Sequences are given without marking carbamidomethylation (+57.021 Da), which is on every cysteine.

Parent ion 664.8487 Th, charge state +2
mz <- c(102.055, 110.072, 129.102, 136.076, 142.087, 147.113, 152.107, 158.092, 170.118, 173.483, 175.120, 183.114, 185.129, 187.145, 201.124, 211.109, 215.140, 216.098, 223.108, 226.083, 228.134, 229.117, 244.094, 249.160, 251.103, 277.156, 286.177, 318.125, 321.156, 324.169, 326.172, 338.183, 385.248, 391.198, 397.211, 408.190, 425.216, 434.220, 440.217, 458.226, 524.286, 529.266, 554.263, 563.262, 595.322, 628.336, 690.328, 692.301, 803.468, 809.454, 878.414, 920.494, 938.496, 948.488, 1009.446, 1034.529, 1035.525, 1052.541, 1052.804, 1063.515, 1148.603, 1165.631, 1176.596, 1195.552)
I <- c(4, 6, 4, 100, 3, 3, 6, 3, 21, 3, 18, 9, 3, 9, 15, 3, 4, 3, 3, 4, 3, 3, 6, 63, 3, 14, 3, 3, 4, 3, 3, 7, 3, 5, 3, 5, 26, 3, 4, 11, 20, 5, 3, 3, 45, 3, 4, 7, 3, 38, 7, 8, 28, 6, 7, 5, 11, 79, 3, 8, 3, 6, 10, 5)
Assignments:
175.120 → y1 +R
338.183 → y2 +Y
425.216 → y3 +S
524.286 → y4 +V
595.322 → y5 +A
809.454 → y6 +K[hydroxyisobutyryl]
938.496 → y7 +E
1052.541 → y8 +N
1165.631 → y9 +L
277.156 → b2 +YL
391.198 → b3 +N
158.092 → y1-NH3
321.156 → y2-NH3
408.190 → y3-NH3
920.494 → y7-H2O
1034.529 → y8-H2O
1035.525 → y8-NH3
1148.603 → y9-NH3
249.160 → a2
216.098 → int NE-CO
223.108 → int SY-CO
226.083 → int NE-H2O
228.134 → int LN
244.094 → int NE
251.103 → int SY
286.177 → int K[hydroxyisobutyryl]A
385.248 → int K[hydroxyisobutyryl]AV
440.217 → int NEK[hydroxyisobutyryl]-H2O
458.226 → int NEK[hydroxyisobutyryl]
529.266 → int NEK[hydroxyisobutyryl]A
102.055 → imm(E)
136.076 → imm(Y)
Sequences that fit:
#1 YLNEK[hydroxyisobutyryl]AVSYR - high, 90%
PTMs: hydroxyisobutyrylation on K5
Formula: C60H93N15O19
Backbone bonds with an ion: 9 of 9
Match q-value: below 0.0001
Source protein: Phosphatidylinositol-binding clathrin assembly protein (Picalm, Q7M6Y3)
Taxon: Mus musculus

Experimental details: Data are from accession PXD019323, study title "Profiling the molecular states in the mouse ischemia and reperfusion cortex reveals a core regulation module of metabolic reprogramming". The biological material was derived from Mus musculus. The sample was digested using trypsin. Instrument = Q Exactive Plus; fragmentation = HCD.